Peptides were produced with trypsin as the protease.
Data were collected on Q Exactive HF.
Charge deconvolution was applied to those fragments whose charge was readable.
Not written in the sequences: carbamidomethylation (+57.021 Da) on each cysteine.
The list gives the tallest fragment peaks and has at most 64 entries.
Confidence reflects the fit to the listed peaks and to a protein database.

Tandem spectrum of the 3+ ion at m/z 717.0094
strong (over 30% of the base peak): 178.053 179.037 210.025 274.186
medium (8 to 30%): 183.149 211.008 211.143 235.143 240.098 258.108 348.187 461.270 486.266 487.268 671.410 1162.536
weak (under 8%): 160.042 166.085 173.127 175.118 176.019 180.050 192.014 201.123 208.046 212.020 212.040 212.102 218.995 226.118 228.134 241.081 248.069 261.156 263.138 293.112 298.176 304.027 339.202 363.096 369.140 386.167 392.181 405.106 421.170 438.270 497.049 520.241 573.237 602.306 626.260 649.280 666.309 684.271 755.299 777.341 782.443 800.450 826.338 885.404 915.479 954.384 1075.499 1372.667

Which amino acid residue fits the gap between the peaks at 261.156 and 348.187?
Peak-to-peak difference 87.031; matches serine (S), residue mass 87.032.

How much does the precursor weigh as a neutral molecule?
A neutral mass of 2148.006 Da follows from (m/z − 1.00728) × 3.

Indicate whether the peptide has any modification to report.
No, nothing to report.

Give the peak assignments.
  261.16 y2+
  348.19 y3+
  461.27 y4+
  671.41 y6+
  800.45 y7+
  915.48 y8+
  1075.50 y9+
  1162.54 y10+
  1372.67 y12+
  263.14 b2+
  392.18 b3+
  520.24 b4+
  649.28 b5+
  777.34 b6+
  166.09 y3-NH3++
  782.44 y7-H2O+
  235.14 a2+

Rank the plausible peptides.
VYEQEQPLSCDEPILSNK (confidence 99%)

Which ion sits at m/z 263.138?
Identity of m/z 263.138: b2+ - the first 2 residues (VY), charge 1+.

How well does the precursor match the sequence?
Theoretical m/z = 717.0088, thus error = +0.9 ppm.

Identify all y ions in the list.
y2, y3, y4, y6, y7, y8, y9, y10 and y12.